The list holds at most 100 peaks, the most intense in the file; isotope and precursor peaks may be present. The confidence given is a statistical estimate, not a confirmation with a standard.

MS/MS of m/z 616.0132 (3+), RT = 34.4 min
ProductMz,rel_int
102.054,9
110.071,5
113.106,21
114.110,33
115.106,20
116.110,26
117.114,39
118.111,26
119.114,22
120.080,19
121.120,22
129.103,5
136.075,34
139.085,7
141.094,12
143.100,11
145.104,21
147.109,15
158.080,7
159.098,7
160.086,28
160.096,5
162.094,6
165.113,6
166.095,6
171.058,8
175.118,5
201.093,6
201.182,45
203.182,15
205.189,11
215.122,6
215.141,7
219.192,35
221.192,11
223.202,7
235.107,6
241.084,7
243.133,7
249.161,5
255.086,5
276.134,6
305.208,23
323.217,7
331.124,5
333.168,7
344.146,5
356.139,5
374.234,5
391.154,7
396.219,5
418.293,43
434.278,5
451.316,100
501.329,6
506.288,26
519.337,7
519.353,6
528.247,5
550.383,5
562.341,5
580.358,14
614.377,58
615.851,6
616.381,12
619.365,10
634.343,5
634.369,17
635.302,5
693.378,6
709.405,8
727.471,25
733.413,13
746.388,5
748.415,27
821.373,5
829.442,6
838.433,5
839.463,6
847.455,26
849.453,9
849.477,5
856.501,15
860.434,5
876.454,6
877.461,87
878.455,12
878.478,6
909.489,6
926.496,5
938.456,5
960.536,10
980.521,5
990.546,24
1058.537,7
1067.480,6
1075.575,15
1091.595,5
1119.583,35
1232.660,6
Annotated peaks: 451.316 y1+ +K(itraq8), 614.377 y2+ +Y, 727.471 y3+ +L, 856.501 y4+ +E, 418.293 b1+ +(itraq8)-I, 519.337 b2+ +T, 634.369 b3+ +D, 748.415 b4+ +N, 877.461 b5+ +E, 990.546 b6+ +L, 1119.583 b7+ +E, 1232.660 b8+ +L, 839.463 y4-NH3+, 501.329 b2-H2O+, 860.434 b5-NH3+, 849.453 a5+, 243.133 int(EL), 331.124 int(TDN), 102.054 imm E, 136.075 imm Y, 113.106 tag reporter, 114.110 tag reporter, 115.106 tag reporter, 116.110 tag reporter, 117.114 tag reporter, 118.111 tag reporter, 119.114 tag reporter, 121.120 tag reporter
Peptide call: (itraq8)-ITDNELELYK(itraq8), probability 99%
Mods: an iTRAQ 8-plex tag on the N-terminus and an iTRAQ 8-plex tag on K10
Elemental formula: C69[13C]14H136N18[15N]2O26
Explained intensity: 52%
Cleavages seen: 9 of 9
Protein's organism: Mus musculus
Probably co-isolated: (itraq8)-SNLNNIDFQMAAEEEK(itraq8) (4+, m/z 616.07): 506.288 b2+, 580.358 y2+, 619.365 b3+, 709.405 y3+, 733.413 b4+, 847.455 b5+, 960.536 b6+, 980.521 y6+

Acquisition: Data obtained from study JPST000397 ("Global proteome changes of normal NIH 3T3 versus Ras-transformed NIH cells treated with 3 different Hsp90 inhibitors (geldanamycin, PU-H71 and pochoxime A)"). Organism(s): Mus musculus. Sample details: material: cultured fibroblast cells; time: 24 h treatment; medium: DMEM with 10% fetal bovine serum; mixed in run: normal NIH-3T3 and Ras-transformed NIH-3T3 cells treated with vehicle (DMSO), geldanamycin, PU-H71 or pochoxime A. For digestion, trypsin was used. Note that the instrument was TripleTOF 5600.